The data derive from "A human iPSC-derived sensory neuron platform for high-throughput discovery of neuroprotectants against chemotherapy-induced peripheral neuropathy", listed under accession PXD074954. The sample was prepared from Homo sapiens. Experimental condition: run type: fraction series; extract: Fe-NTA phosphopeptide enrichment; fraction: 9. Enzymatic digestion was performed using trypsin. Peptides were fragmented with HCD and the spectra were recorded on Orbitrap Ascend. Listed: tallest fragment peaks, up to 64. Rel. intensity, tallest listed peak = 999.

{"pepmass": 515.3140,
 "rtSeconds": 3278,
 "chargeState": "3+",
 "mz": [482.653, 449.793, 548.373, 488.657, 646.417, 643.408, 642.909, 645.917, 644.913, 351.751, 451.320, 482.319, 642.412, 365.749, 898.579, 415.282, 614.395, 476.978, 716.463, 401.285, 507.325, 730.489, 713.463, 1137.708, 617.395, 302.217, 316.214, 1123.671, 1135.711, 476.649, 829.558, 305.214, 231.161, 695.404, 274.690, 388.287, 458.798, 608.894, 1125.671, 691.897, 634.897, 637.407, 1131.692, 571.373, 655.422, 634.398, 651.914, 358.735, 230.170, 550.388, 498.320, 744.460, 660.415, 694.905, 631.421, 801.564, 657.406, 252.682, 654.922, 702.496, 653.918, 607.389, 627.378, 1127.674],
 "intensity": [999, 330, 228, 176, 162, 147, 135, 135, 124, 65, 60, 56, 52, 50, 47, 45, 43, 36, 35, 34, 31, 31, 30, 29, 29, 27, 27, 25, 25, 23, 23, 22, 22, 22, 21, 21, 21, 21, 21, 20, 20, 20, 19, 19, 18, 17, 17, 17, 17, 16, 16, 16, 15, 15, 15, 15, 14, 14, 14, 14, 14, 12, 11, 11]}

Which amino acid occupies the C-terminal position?
Lysine (K)

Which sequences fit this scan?
[TMTpro]-RAVVVS[Phospho]PK[TMTpro]
Confidence in the match: secure, 99%

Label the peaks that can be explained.
231.16 [b1++], 274.69 [y2++], 305.21 [whole tag], 316.21 [b3++], 358.74 [y4-H3PO4++], 365.75 [b4++], 415.28 [b5++], 449.79 [b6-H3PO4++], 451.32 [y1+], 482.65 [p-H3PO4+++], 498.32 [b7-H3PO4++], 548.37 [y2+], 614.40 [b3-NH3+], 617.40 [y3-H3PO4+], 631.42 [b3+], 702.50 [a4+], 713.46 [b4-NH3+], 716.46 [y4-H3PO4+], 730.49 [b4+], 801.56 [a5+], 829.56 [b5+], 898.58 [b6-H3PO4+]

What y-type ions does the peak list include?
y1 and y2.

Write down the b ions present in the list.
b1, b3, b4 and b5.

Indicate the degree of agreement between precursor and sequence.
Calculated m/z 515.3121 implies an error of +3.7 ppm.